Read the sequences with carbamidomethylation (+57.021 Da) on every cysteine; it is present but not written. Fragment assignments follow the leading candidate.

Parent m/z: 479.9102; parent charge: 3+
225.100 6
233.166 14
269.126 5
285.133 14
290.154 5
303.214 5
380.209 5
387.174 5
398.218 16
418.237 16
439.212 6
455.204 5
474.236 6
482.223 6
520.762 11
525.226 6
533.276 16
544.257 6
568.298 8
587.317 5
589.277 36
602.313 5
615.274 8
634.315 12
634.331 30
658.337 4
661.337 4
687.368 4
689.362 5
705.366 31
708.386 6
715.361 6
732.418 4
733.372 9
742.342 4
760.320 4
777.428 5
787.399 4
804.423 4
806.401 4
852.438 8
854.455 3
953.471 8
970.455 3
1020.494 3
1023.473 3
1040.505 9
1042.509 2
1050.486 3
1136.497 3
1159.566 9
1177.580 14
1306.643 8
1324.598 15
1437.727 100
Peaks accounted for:
y(2) +RK	303.214
y(3) +D	418.237
y(4) +D	533.276
y(5) +T	634.315
y(6) +A	705.366
y(8) +TF	953.471
y(9) +S	1040.505
y(9)++	520.762
y(10) +H	1177.580
y(10)++	589.277
b(3) +LFH	398.218
b(6) +STF	733.372
b(9) +ATD	1020.494
y(9)-NH3	1023.473
y(10)-H2O	1159.566
y(11)-H2O	1306.643
b(3)-H2O	380.209
b(5)-H2O	568.298
b(6)-H2O	715.361
a(2)	233.166
precursor-NH3+++	474.236
precursor	1437.727
HS internal	225.100
Possible identities:
#1 LFHSTFATDDRK	99%
Calculated mass: 1436.7048 Da
Precursor mass error: +2.7 ppm
Residues whose order the peaks leave open: L1-F2, T5-F6, R11-K12

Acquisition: Taxon: Xenopus laevis. Recorded for this sample: material: chromatin immunoprecipitate from sperm nuclei replicated in egg extract; extract: formaldehyde cross-linked chromatin immunoprecipitation, in-gel tryptic digest. Digestion enzyme: trypsin. Spectra from TripleTOF 4600.